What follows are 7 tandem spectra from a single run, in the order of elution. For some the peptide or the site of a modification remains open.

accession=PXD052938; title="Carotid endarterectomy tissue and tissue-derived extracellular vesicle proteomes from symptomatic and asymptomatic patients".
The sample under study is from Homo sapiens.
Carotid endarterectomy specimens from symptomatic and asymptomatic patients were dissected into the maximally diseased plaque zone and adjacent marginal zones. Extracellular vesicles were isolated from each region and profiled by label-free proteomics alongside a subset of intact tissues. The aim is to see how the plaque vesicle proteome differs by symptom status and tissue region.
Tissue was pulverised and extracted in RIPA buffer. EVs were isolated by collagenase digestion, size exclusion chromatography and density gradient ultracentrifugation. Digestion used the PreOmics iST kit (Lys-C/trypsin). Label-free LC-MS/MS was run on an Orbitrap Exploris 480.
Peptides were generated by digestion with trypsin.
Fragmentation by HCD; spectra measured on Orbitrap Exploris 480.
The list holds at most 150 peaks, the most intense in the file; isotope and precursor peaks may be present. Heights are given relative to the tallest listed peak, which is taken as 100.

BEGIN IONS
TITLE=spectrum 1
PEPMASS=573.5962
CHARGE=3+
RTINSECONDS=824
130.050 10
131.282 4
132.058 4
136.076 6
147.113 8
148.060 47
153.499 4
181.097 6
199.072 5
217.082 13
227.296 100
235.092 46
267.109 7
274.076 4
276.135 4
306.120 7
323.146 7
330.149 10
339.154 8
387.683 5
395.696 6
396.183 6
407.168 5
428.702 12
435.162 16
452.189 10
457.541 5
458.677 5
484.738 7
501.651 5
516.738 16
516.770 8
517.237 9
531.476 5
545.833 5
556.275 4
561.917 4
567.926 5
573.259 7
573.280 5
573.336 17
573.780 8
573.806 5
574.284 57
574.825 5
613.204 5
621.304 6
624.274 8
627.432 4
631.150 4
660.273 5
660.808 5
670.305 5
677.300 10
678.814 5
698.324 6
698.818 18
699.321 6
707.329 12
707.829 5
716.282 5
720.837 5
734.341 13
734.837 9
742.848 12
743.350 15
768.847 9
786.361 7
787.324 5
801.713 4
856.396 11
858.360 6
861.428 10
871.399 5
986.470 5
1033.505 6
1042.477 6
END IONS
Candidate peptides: {"QGHEPQLAAAHTDGASE": 0.99}
Explained intensity: 46%
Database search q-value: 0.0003
From protein: V-type proton ATPase 116 kDa subunit a 3 (TCIRG1, Q13488)
Observed mass: 1717.767 Da
Order taken from the database: Q1-H3, P5-Q6, H11-T12
Identified fragments:
148.060	y1
235.092	y2
698.818	y14²⁺
435.162	b4-NH3
743.350	b15²⁺+i
734.341	b15-NH3²⁺
217.082	y2-H2O
742.848	b15²⁺
707.329	b14²⁺
452.189	b4
130.050	y1-H2O
677.300	b6
330.149	b6-H2O²⁺
861.428	b8
734.837	b15-NH3²⁺+i
339.154	b6²⁺
306.120	b3-NH3
786.361	b16²⁺
267.109	int(HE)
323.146	b3
1042.477	y11
698.324	b14-H2O²⁺
621.304	b12²⁺
858.360	y9
395.696	b7²⁺
699.321	y14²⁺+i
707.829	b14²⁺+i
986.470	b10-NH3
716.282	y7
787.324	y8
678.814	b13²⁺
670.305	b13-NH3²⁺
660.273	b6-NH3

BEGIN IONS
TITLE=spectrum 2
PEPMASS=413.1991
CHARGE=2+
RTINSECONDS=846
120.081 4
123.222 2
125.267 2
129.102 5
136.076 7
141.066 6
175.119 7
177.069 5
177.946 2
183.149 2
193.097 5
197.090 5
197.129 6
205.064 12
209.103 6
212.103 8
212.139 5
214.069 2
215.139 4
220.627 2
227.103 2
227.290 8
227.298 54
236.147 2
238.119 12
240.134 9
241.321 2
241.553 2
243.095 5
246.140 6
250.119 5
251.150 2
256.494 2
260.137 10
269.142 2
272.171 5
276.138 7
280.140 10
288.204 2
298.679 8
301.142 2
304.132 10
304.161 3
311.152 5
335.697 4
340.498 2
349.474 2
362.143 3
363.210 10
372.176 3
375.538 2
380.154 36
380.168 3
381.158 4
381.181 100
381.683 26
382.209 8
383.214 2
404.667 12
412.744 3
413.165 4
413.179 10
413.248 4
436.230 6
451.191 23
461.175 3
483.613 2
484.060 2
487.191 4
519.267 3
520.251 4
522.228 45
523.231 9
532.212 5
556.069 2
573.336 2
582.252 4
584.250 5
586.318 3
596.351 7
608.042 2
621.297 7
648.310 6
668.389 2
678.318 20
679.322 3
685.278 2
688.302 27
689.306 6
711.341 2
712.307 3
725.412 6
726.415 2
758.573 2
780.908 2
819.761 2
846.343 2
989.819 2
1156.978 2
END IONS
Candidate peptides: no confident match
Observed mass: 824.384 Da

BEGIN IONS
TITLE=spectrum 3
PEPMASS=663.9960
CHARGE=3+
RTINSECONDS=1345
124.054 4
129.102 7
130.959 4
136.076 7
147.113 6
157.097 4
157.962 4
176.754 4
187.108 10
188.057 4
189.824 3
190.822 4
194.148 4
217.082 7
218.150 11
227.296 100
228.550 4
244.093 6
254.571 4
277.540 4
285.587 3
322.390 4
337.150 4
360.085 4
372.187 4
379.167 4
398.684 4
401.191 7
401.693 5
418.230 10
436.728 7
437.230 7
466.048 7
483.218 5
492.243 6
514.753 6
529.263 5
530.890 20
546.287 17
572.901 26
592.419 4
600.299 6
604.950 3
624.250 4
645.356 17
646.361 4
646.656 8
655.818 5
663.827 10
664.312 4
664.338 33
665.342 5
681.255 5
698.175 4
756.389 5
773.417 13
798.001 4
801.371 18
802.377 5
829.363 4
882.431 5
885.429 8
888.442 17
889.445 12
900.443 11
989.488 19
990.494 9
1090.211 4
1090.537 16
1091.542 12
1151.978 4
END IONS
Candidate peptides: {"EGK(+58.01)QVGSGVTTDQVQAEAK": 0.70}
Observed mass: 1988.966 Da
Identified fragments:
989.488	y9
801.371	b8
645.356	y6
546.287	y5
888.442	y8
1090.537	y10
773.417	y7
1091.542	y10+i
889.445	y8+i
218.150	y2
900.443	b9
418.230	y4
990.494	y9+i
401.191	b8²⁺
129.102	y1-H2O
147.113	y1
492.243	b10-H2O²⁺
600.299	b5
401.693	b8²⁺+i
483.218	b4-H2O
802.377	b8+i
756.389	y7-NH3
529.263	y5-NH3
882.431	b9-H2O
646.361	y6+i
372.187	int(GK(+58.01)Q)

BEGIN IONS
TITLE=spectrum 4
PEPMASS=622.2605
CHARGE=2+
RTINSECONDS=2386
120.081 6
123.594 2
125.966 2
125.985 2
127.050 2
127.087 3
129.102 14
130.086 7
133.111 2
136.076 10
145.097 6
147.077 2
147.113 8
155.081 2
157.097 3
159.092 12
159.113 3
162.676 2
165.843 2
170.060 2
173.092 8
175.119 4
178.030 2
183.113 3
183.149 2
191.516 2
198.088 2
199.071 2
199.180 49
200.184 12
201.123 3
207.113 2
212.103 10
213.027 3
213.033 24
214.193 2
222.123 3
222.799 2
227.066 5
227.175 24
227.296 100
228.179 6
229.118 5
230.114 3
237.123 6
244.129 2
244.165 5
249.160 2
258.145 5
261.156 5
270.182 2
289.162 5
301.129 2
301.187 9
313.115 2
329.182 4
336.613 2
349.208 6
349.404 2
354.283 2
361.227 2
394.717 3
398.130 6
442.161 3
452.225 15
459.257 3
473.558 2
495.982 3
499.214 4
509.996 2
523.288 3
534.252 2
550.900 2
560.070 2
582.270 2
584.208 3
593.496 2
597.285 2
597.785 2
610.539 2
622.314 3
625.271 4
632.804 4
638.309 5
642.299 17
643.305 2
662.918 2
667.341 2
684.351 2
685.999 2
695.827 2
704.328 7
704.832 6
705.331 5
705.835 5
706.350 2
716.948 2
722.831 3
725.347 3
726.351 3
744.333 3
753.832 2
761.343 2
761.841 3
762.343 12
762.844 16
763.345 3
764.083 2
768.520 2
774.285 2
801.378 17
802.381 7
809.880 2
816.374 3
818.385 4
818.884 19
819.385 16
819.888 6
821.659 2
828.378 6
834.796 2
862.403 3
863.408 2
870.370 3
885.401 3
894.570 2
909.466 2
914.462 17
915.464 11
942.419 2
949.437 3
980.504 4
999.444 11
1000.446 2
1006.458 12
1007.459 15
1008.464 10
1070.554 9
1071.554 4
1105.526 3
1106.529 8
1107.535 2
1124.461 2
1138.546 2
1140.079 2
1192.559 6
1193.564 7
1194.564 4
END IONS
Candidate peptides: {"EDGGGWW(+3.99)YNR": 0.75}
Observed mass: 1242.506 Da
Identified fragments:
642.299	y4
452.225	y3
159.092	W immonium
999.444	y8
136.076	Y immonium
398.130	b5-H2O
828.378	y5
289.162	y2
227.066	b2-H2O
625.271	y4-NH3
175.119	y1
885.401	y6
584.208	b6-H2O
1000.446	y8+i
774.285	b7-H2O
643.305	y4+i
942.419	y7

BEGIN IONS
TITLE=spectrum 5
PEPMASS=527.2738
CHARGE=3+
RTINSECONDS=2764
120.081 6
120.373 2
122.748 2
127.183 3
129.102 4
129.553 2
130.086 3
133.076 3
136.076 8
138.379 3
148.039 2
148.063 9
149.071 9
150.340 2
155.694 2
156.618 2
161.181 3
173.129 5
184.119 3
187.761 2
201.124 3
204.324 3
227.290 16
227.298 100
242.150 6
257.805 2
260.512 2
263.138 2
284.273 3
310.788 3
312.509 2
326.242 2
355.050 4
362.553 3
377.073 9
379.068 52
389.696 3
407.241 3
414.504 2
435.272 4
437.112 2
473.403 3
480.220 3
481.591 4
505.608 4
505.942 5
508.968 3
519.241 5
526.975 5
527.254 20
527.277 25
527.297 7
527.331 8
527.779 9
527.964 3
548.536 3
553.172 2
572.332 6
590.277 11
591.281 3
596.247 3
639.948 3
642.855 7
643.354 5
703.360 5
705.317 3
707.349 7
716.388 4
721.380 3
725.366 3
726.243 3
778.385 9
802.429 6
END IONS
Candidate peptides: {"NDHINLAVLADAEGK": 0.90}
Explained intensity: 17%
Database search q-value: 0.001
From protein: Uncharacterized protein KIAA2013 (KIAA2013, Q8IYS2)
Observed mass: 1578.800 Da
Order taken from the database: N1-I4, N5-L6, D11-K15
Identified fragments:
527.277	precursor³⁺
590.277	y6
778.385	b7
707.349	b6
802.429	y8
703.360	y7
519.241	y5
129.102	y1-H2O
130.086	y1-NH3
591.281	y6+i
389.696	b7²⁺
480.220	b4

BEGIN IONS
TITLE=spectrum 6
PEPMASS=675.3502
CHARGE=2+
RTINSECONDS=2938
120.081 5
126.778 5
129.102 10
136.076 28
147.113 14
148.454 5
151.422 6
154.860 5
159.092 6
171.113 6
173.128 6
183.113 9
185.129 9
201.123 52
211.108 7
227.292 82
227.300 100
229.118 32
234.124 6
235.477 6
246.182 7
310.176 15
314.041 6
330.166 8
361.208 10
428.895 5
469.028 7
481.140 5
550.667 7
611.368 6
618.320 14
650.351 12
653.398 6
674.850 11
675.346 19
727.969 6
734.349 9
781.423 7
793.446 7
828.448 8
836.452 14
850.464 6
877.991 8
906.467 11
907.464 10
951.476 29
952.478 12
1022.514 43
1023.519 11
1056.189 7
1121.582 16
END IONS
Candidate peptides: {"EVVADSVW(+3.99)VDVK": 0.90}
Explained intensity: 39%
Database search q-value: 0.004
Observed mass: 1348.686 Da
Order taken from the database: E1-V2, S6-V7, W8-V9
Identified fragments:
201.123	a2
1022.514	y9
229.118	b2
951.476	y8
1121.582	y10
310.176	b3-H2O
836.452	y7
147.113	y1
650.351	y5
952.478	y8+i
1023.519	y9+i
129.102	y1-H2O
361.208	y3
211.108	b2-H2O
246.182	y2
159.092	W immonium

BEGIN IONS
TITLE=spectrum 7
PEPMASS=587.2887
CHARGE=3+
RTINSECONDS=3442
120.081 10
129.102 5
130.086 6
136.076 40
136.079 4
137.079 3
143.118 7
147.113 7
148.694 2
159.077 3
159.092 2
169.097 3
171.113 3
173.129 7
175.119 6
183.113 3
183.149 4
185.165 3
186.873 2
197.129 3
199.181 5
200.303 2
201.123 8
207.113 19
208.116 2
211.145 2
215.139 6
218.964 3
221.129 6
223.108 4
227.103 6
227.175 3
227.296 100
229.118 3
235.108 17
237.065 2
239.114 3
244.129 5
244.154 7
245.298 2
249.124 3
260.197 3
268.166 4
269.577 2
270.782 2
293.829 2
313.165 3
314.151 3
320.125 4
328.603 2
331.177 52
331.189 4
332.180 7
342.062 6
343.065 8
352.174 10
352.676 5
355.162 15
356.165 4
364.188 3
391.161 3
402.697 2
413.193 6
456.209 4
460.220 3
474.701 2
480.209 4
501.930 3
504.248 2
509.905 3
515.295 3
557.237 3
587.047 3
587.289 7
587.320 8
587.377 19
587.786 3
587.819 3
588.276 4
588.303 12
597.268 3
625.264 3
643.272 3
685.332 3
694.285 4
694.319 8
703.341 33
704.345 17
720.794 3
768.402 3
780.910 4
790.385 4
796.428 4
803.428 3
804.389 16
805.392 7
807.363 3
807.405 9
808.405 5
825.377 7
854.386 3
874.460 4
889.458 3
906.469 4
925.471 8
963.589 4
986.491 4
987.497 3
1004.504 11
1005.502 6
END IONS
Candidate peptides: {"YAASSYLSLTPEQW(+15.99)K": 0.70}
Observed mass: 1758.844 Da
Identified fragments:
331.177	y2-H2O
136.076	Y immonium
703.341	y5
207.113	a2
235.108	b2
704.345	y5+i
804.389	y6
355.162	int(PEQ)
1004.504	y8
352.174	y5²⁺
587.289	precursor³⁺
805.392	y6+i
332.180	y2-H2O+i
825.377	b8-H2O
147.113	y1
130.086	y1-NH3
1005.502	y8+i
352.676	y5²⁺+i
129.102	y1-H2O
456.209	int(TPEQ)
356.165	int(PEQ)+i
986.491	y8-H2O
790.385	y14-NH3²⁺
588.276	y4-H2O
480.209	b5
987.497	y8-H2O+i
643.272	b6
137.079	Y immonium+i
557.237	int(PEQW(+15.99))
364.188	int(SYL)
460.220	y3-NH3
625.264	b6-H2O
685.332	y5-H2O
159.092	W immonium
402.697	y6²⁺
208.116	a2+i